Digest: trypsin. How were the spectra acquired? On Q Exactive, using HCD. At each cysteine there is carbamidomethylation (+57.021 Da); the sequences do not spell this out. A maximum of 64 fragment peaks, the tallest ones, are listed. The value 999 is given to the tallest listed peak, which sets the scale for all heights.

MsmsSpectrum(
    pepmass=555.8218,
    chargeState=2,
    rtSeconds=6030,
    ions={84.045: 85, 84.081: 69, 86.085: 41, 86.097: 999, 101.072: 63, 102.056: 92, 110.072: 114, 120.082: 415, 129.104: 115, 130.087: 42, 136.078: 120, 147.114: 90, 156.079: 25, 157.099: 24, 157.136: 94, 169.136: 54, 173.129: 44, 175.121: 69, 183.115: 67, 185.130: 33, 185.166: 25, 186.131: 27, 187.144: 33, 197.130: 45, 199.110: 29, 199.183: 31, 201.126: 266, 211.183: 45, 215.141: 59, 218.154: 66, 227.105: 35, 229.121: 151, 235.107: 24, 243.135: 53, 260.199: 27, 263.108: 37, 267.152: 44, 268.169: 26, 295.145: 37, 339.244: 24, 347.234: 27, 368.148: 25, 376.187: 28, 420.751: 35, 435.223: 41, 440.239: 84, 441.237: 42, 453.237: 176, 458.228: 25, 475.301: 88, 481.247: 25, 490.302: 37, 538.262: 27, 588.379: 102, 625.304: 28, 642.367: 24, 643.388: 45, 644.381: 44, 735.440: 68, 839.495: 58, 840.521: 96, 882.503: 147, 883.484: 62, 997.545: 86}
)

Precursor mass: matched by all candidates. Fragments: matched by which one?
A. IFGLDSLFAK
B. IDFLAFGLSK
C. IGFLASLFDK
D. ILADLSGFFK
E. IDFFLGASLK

Answer: E

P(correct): 99%
Assigned peaks:
84.081  imm K-NH3
86.097  imm L/I
120.082  imm F
129.104  y(1)-H2O
130.087  y(1)-NH3
147.114  y(1)
201.126  a(2)
229.121  b(2)
260.199  y(2)
263.108  internal DF
267.152  internal FF-CO
295.145  internal FF
347.234  y(3)
376.187  b(3)
475.301  y(5)
588.379  y(6)
735.440  y(7)
882.503  y(8)
997.545  y(9)